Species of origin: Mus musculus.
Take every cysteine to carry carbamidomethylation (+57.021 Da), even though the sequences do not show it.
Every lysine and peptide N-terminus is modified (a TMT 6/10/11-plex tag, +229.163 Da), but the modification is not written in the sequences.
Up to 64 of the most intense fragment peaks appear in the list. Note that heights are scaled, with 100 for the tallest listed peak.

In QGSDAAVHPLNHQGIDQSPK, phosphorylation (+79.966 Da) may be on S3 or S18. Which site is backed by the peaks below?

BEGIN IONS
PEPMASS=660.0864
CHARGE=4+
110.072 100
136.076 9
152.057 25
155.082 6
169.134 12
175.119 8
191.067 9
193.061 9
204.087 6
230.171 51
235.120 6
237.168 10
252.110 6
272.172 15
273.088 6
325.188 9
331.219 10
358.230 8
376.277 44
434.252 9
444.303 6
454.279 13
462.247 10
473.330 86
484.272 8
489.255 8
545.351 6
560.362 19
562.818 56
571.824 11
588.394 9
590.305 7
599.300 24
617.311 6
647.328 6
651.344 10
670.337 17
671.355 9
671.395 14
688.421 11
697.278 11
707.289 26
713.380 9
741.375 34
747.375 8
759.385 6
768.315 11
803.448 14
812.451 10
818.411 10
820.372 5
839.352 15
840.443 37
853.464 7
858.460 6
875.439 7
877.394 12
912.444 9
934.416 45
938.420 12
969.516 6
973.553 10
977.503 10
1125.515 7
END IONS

The signal assigned to y3 at 560.362, y5 at 803.448 and b6 at 839.352 is compatible with S3 and not with S18. The site of modification is S3; the peptide is QGS[Phospho]DAAVHPLNHQGIDQSPK.

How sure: 0.99
Peak assignments: 110.07 -> immonium H, 230.17 -> intact tag, 235.12 -> int. HP, 237.17 -> y2^2+, 252.11 -> int. NH, 272.17 -> y3-NH3^2+, 325.19 -> int. PLN, 358.23 -> b1, 376.28 -> y1, 462.25 -> int. HPLN, 473.33 -> y2, 484.27 -> b3-H3PO4, 560.36 -> y3, 590.31 -> int. PLNHQ, 599.30 -> b4-H3PO4, 647.33 -> int. PLNHQG, 651.34 -> b11-H3PO4^2+, 670.34 -> b5-H3PO4, 671.40 -> y4-NH3, 688.42 -> y4, 697.28 -> b4, 741.38 -> b6-H3PO4, 768.32 -> b5, 803.45 -> y5, 839.35 -> b6, 840.44 -> b7-H3PO4, 938.42 -> b7, 973.55 -> y7, 977.50 -> b8-H3PO4